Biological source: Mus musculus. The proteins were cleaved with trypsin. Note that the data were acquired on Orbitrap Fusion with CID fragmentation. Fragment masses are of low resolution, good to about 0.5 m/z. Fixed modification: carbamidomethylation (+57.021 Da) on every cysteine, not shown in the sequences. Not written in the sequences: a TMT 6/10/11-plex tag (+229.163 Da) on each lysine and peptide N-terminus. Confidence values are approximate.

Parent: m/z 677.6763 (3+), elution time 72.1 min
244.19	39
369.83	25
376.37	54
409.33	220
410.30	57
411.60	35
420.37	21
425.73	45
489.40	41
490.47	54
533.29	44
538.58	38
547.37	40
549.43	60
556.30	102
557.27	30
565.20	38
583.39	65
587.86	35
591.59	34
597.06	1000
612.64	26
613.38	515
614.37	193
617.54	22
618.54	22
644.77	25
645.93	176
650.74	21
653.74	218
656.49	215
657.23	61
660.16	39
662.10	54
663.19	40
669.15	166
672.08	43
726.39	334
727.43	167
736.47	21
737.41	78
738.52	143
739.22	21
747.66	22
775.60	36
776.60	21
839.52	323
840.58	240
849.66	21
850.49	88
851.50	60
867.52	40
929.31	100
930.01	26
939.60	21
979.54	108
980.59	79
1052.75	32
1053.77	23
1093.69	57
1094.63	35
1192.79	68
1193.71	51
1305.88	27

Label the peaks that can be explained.
597.06 [b9^2] | 613.38 [y5] | 726.39 [y6] | 839.52 [y7] | 409.33 [y3] | 653.74 [b10^2] | 614.37 [y5 13C] | 727.43 [y6 13C] | 738.52 [b12^2] | 979.54 [b7] | 556.30 [y4] | 929.31 [b15^2] | 850.49 [b6] | 980.59 [b7 13C] | 737.41 [b5] | 1192.79 [b9] | 1093.69 [b8] | 410.30 [y3 13C] | 376.37 [a2] | 1193.71 [b9 13C] | 533.29 [b3] | 547.37 [b8^2] | 587.86 [b9-H2O^2] | 1094.63 [b8 13C] | 591.59 [y10^2] | 1052.75 [y9] | 557.27 [y4 13C] | 1053.77 [y9 13C] | 420.37 [y7^2]

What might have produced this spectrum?
SSEM[Oxidation]GIENVILGM[Oxidation]PHR
Est. probability: 0.99